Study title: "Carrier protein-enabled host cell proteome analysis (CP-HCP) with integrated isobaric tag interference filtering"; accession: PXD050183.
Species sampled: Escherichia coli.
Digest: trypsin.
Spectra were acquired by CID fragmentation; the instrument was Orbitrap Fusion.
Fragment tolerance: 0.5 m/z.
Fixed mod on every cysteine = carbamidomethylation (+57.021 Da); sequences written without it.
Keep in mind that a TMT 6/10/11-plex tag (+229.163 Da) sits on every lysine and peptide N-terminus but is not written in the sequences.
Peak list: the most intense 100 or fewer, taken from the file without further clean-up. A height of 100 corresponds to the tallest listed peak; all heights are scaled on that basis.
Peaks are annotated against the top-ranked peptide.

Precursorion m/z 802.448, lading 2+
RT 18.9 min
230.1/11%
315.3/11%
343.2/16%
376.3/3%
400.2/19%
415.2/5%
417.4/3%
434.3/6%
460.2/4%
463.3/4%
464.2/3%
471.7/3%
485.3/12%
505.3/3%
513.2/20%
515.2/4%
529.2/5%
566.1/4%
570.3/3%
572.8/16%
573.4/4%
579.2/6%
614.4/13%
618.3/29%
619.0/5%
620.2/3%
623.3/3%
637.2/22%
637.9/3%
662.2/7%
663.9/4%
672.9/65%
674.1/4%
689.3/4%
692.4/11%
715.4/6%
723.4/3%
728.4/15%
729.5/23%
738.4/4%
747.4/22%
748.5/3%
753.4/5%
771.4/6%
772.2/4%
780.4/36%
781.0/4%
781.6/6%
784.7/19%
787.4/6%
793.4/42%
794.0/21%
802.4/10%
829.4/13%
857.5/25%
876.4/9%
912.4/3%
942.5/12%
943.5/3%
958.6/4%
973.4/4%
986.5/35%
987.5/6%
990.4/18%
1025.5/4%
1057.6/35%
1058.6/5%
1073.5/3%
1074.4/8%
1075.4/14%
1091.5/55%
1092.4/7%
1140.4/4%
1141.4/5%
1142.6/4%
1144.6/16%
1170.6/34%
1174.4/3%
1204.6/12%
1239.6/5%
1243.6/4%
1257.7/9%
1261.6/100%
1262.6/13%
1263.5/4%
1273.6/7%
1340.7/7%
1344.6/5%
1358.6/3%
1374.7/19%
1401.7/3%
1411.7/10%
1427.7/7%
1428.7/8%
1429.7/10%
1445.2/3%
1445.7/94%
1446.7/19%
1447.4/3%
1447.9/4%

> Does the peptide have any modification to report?
No modifications to list.

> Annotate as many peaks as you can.
y4+ 434.3 | y6+ +AI 618.3 | y7+ +E 747.4 | y8+ +E 876.4 | y9+ +N 990.4 | y10+ +T 1091.5 | y11+ +I 1204.6 | y12+ +G 1261.6 | b1+ +I 343.2 | b2+ +G 400.2 | b3+ +I 513.2 | b4+ +T 614.4 | b5+ +N 728.4 | b6+ +E 857.5 | b7+ +E 986.5 | b8+ +A 1057.6 | b9+ +I 1170.6 | b10+ +S 1257.7 | b11+ +T 1358.6 | b12+ +A 1429.7 | y5-H2O+ 529.2 | y9-NH3+ 973.4 | y10-H2O+ 1073.5 | y10-NH3+ 1074.4 | y12-H2O+ 1243.6 | b10-H2O+ 1239.6 | b11-H2O+ 1340.7 | b12-H2O+ 1411.7 | a1+ 315.3 | a3+ 485.3 | a6+ 829.4 | a12+ 1401.7 | parent-H2O++ 793.4 | y7+ 13C 748.5 | b7+ 13C 987.5 | b8+ 13C 1058.6 | y10+ 13C 1092.4 | y12+ 13C 1262.6

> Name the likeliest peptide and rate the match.
IGITNEEAISTAR (firm, 99%)

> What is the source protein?
Cysteine synthase A (cysK, P0ABK6), residues 248 to 260.

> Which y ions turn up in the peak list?
y4, y6, y7, y8, y9, y10, y11 and y12.

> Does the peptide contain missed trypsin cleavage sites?
None.